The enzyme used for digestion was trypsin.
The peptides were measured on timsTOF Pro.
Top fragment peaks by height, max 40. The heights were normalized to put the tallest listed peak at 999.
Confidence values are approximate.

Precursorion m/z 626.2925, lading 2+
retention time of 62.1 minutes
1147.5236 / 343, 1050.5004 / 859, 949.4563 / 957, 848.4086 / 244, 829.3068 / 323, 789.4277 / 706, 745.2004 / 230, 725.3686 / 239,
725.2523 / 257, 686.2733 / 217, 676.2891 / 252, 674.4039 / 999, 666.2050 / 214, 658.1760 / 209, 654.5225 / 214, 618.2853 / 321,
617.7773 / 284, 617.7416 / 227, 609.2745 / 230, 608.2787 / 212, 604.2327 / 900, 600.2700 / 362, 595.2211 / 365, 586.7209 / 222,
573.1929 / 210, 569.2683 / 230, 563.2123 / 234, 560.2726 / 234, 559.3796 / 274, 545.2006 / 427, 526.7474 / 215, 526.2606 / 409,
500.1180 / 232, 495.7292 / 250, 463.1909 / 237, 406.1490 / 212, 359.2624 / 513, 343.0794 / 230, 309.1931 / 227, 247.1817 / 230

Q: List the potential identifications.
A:
- NSTC[Carbamidomethyl]DDSILVK - very strong

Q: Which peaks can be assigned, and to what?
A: 674.40 = y6, 949.46 = y8, 1050.50 = y9, 789.43 = y7, 359.26 = y3, 617.78 = precursor-NH3²⁺, 559.38 = y5, 560.27 = y10-H2O²⁺, 569.27 = y10²⁺

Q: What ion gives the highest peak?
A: That peak, m/z 674.4039, is y6: the last 6 residues (DSILVK), charge 1+.

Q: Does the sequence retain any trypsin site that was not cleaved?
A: Zero missed sites.